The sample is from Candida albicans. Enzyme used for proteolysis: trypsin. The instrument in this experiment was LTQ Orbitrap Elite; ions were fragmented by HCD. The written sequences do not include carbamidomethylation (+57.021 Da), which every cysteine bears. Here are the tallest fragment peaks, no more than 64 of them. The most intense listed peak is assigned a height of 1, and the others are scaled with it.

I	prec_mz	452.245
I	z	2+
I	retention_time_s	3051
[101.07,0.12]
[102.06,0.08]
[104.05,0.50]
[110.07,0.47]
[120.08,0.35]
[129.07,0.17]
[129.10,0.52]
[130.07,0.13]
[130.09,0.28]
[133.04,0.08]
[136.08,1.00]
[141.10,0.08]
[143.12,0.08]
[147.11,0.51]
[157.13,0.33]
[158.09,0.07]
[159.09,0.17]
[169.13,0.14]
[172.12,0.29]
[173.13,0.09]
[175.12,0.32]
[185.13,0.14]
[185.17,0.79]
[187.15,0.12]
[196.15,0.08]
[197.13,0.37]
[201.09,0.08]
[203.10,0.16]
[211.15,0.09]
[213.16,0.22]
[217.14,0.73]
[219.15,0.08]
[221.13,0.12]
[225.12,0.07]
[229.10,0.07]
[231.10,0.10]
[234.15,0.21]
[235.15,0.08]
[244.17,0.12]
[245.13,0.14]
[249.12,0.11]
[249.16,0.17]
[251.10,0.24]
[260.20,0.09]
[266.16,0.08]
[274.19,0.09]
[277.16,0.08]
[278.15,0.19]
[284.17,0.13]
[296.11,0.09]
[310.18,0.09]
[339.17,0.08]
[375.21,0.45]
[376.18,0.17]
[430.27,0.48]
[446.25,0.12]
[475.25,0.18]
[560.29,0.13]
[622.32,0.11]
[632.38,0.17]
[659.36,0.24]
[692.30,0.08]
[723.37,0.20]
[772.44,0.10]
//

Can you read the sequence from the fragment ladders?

With a charge of 2+, the precursor at m/z 452.245 amounts to 902.475 Da as a neutral molecule.

We read the y series from the C-terminus, starting from water plus a proton (19.018):
y1 147.11: +128.09 = K
y2 278.15: +131.04 = M
y3 375.21: +97.06 = P
y4 446.25: +71.04 = A
y5 560.29: +114.04 = N
y6 659.36: +99.07 = V
y7 772.44: +113.08 = L/I
Remaining mass between the last y ion and MH+: 131.04 = M

So the match is MLVNAPMK, and its mass works out to 902.472 Da. The mass differences alone cannot distinguish L from I.

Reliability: 0.99
Peak annotations: immonium M = 104.05, y1-18 = 129.10, y1-17 = 130.09, y1 = 147.11, a2 = 217.14, b2 = 245.13, y2 = 278.15, y3 = 375.21, y4 = 446.25, y5 = 560.29, y6 = 659.36, y7 = 772.44